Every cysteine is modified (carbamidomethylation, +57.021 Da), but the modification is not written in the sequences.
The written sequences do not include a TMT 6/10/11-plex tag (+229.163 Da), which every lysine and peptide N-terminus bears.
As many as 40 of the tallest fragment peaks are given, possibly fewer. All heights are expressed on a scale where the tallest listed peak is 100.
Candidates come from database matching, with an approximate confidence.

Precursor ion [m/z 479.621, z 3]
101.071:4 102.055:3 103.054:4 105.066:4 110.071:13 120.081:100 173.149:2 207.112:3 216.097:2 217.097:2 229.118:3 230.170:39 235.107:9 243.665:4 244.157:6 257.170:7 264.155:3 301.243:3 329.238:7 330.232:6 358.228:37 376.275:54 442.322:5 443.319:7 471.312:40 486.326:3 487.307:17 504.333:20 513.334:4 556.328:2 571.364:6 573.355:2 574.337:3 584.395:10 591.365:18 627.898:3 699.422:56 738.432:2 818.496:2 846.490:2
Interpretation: QLLDFSQK (prob. 99%)
Mods: only the fixed ones | Share of listed intensity explained: 86% | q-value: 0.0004 | Protein match: Exportin-1 (Xpo1, Q6P5F9) | Location: 15-22 | Residues the ladder does not order: none
Labelled peaks:
- Imm-Q, 101.071
- Imm-F, 120.081
- internal FS-CO, 207.112
- internal SQ, 216.097
- internal FS-H2O, 217.097
- internal LD, 229.118
- tag ion, 230.170
- internal FS, 235.107
- y2-NH3^2, 244.157
- a1, 330.232
- b1, 358.228
- y1, 376.275
- a2, 443.319
- b2, 471.312
- y2-H2O, 486.326
- y2-NH3, 487.307
- y2, 504.333
- y3-H2O, 573.355
- y3-NH3, 574.337
- b3, 584.395
- y3, 591.365
- b4, 699.422
- y4, 738.432
- a5, 818.496
- b5, 846.490

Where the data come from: Sample: Mus musculus. The digesting enzyme was trypsin. MS instrument: Q Exactive | fragmentation: HCD.